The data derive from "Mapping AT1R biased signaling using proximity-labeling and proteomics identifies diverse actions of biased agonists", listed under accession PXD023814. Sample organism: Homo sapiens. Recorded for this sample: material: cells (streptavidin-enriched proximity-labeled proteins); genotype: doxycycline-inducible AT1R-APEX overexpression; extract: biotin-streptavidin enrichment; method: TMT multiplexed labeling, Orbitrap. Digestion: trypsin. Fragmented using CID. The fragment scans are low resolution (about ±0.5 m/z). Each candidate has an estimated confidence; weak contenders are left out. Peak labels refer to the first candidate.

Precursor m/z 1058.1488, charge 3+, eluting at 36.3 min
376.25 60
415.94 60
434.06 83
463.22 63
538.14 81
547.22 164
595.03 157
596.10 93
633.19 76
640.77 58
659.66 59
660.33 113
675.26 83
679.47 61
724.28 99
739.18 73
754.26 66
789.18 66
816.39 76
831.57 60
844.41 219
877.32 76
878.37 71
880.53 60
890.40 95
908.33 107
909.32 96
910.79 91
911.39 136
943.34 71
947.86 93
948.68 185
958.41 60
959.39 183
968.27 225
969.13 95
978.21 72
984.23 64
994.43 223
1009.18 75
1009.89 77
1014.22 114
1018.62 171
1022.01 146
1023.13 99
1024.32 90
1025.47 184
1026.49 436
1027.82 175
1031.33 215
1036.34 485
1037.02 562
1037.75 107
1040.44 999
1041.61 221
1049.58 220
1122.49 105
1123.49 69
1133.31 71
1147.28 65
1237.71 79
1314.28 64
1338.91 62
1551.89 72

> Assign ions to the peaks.
434.06 y3; 547.22 y4; 660.33 y5; 908.33 y7; 1122.49 y9; 415.94 b3^2+; 659.66 b7^2+; 724.28 b8^2+; 911.39 b11^2+; 968.27 b12^2+; 890.40 y7-H2O; 959.39 b12-H2O^2+ or b4; 1123.49 y9 isotope

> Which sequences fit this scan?
(tmt)-QK(tmt)DEDDEEEEDDDVDTM(ox)LIMQR
Confidence: confident, 98%
Other contenders: n/a

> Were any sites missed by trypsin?
The number of missed sites is 1: after K2.

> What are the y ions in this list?
y3, y4, y5, y7 and y9.

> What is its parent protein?
Afadin (AFDN, P55196), residues 1575 to 1596.

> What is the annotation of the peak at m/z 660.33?
mz=660.33; ion=y5; description=the last 5 residues (LIMQR), charge 1+